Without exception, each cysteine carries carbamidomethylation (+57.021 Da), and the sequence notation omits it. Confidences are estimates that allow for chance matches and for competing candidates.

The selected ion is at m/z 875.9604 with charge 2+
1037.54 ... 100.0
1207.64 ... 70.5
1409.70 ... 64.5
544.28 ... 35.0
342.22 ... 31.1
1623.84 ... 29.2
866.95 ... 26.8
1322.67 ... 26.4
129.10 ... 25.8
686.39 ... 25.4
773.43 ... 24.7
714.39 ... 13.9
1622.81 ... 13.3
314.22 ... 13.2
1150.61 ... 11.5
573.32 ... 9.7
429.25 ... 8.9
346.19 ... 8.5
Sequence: KGGVSDGIYTSLNIGNR - confident
Modifications: none | Calculated monoisotopic mass: 1749.9010 Da | Precursor mass error: +3.0 ppm | Intensity explained: 90% | Backbone bonds with an ion: 10 of 16 | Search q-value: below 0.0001 | From protein: Purine nucleoside phosphorylase (BruAb1_1519, Q57BY7) | Protein positions: 32-48 | Species: Brucella abortus | Order taken from the database: G2-V4, Y9-T10, N13-I14, G15-R17
Fragment annotation: y9 = 1037.54, y11 = 1207.64, y13 = 1409.70, b6 = 544.28, b4 = 342.22, parent-H2O++ = 866.95, y12 = 1322.67, y6 = 686.39, y7 = 773.43, b8 = 714.39, y16 = 1622.81, a4 = 314.22, y10 = 1150.61, y5 = 573.32, b5 = 429.25, y3 = 346.19

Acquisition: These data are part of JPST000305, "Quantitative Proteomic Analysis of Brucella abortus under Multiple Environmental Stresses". The sample comes from Brucella abortus. Recorded for this sample: strain: 104-M; material: cells. The protease here was trypsin. Note that the instrument was Q Exactive.